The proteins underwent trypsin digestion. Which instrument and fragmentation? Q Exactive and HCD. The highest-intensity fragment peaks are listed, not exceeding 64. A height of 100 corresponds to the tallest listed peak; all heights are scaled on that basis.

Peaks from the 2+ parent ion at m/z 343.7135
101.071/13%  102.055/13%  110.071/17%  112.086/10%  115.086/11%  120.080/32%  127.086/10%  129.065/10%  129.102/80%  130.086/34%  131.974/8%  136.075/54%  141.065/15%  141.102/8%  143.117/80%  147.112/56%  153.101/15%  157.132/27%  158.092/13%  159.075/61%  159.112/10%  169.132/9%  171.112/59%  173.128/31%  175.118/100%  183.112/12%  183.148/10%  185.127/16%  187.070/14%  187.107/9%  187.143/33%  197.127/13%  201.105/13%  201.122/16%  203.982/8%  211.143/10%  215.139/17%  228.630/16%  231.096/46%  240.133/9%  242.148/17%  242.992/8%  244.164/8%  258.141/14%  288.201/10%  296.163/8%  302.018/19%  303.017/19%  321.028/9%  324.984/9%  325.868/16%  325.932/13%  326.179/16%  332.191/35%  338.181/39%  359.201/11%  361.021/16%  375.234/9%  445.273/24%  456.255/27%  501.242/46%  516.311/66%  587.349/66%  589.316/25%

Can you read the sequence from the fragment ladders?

The precursor's neutral mass is 685.412 Da, given m/z 343.7135 and charge 2+.

y series from the C-terminal end, starting value H2O + H+ (19.018):
y1 147.112: +128.094 = K
y3 332.191: +185.079 = tentatively A + N, or G + Q, order unknown
y4 445.273: +113.082 = L/I
y5 516.311: +71.038 = A
y6 587.349: +71.038 = A
Last y ion to whole peptide (MH+): 99.07 = V

b series from the N-terminal end, starting value H+ (1.007):
b2 171.112: +170.105 = tentatively A + V, or G + L/I, order unknown
b3 242.148: +71.036 = A

From these steps alone: VAAL[185.079 Da]K. L is written for L/I.

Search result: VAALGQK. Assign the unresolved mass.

- GQ: calculated 185.080, observed 185.079
Peptide mass: 685.412 Da (calculated).

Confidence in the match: 98%
Peaks accounted for:
101.071 immonium Q
129.102 y1-H2O
130.086 y1-NH3
143.117 a2
147.112 y1
153.101 b2-H2O
171.112 b2
242.148 b3
258.141 y2-NH3
332.191 y3
445.273 y4
516.311 y5
587.349 y6